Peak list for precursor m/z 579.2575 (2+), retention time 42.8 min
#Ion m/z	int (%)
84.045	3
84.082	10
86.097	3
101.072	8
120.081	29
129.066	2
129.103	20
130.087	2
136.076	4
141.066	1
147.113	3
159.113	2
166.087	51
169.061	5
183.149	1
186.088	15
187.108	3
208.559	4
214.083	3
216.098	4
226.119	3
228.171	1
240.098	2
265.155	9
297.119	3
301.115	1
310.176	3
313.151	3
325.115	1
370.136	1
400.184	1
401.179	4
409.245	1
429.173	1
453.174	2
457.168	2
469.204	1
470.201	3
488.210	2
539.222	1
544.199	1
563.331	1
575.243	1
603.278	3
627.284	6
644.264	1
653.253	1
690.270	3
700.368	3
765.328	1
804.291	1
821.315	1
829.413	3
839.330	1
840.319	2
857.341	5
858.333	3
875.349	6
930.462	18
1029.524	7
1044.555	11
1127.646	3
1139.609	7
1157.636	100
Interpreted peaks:
* 166.09 = y1 +F
* 265.16 = y2 +V
* 186.09 = b2 +GQ
* 401.18 = b4 +QS
* 488.21 = b5 +S
* 575.24 = b6 +S
* 169.06 = b2-NH3
* 297.12 = b3-NH3
* 470.20 = b5-H2O
* 644.26 = b7-H2O
* 875.35 = b10-H2O
* 84.05 = Q-NH3 immonium
* 101.07 = Q immonium
* 120.08 = F immonium
Proposed sequence: GQQSSSSSGSVF
Posterior probability: 0.99
Modifications: none
Molecular formula: C46H72N14O21
Mass error: +0.7 ppm
Protein's organism: Homo sapiens
Likely also present: KVTEGSFVYK/2 at m/z 579.31, with y1 147.11, b2 228.17, y2 310.18, y3 409.25, y6 700.37, y7 829.41, y8 930.46, y9 1029.52

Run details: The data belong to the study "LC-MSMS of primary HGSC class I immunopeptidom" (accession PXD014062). Species: Homo sapiens. Conditions of this sample: material: ovarian tumor tissue; clinical group: high-grade serous ovarian carcinoma; extract: MHC class I immunoprecipitated peptides (W6/32). The peptides were not produced by a protease digestion step. The measurements were made on Q Exactive HF.